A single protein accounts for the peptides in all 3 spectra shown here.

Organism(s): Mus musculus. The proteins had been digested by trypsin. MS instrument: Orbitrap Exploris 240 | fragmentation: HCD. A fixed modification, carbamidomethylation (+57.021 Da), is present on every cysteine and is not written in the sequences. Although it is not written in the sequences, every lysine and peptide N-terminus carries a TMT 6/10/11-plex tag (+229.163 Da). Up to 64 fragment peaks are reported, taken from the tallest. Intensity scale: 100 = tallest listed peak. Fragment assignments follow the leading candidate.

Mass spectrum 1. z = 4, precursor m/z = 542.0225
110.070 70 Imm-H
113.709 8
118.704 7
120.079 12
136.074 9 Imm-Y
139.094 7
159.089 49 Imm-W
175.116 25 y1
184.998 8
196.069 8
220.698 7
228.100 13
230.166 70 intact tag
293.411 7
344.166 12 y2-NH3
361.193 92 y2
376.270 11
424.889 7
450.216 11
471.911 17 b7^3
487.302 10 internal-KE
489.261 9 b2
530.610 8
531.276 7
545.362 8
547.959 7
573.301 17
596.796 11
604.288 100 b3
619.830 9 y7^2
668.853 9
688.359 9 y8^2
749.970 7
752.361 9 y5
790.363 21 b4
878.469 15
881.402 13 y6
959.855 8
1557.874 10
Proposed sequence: VCDWHKELYDWR (secure)

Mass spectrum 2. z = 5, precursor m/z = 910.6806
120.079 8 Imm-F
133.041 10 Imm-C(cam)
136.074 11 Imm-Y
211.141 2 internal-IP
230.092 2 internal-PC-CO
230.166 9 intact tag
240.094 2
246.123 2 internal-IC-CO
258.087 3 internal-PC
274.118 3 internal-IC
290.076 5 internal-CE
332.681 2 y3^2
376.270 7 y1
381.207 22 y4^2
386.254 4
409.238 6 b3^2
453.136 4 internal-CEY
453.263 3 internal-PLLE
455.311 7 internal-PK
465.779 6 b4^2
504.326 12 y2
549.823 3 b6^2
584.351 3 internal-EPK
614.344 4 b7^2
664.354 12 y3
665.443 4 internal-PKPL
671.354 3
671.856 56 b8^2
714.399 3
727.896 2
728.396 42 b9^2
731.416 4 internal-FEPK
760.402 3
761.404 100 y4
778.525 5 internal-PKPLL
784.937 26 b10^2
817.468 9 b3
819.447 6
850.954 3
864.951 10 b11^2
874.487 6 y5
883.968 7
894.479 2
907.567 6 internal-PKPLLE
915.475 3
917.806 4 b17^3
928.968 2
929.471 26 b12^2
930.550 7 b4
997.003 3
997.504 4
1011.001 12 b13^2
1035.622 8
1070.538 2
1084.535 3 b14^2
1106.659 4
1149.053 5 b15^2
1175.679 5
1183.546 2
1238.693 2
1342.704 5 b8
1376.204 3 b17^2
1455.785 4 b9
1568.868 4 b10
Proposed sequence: DKDIPAEDIICEYFEPKPLLEQACLIPCQK (secure)

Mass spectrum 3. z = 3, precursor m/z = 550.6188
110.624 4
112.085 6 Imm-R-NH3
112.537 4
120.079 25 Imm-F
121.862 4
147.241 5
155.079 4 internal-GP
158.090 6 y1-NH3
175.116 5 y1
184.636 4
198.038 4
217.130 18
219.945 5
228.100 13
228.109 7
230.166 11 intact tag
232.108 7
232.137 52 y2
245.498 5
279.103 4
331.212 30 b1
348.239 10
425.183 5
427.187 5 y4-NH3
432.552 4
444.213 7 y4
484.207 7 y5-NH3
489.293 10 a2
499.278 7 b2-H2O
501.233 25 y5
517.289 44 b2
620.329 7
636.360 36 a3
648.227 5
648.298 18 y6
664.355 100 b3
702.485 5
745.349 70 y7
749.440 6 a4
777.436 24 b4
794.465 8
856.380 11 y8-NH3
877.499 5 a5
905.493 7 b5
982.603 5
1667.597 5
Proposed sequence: TWFLQPFGPDGR (secure)

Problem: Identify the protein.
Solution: Thrombospondin type-1 domain-containing protein 7A (Thsd7a, Q69ZU6).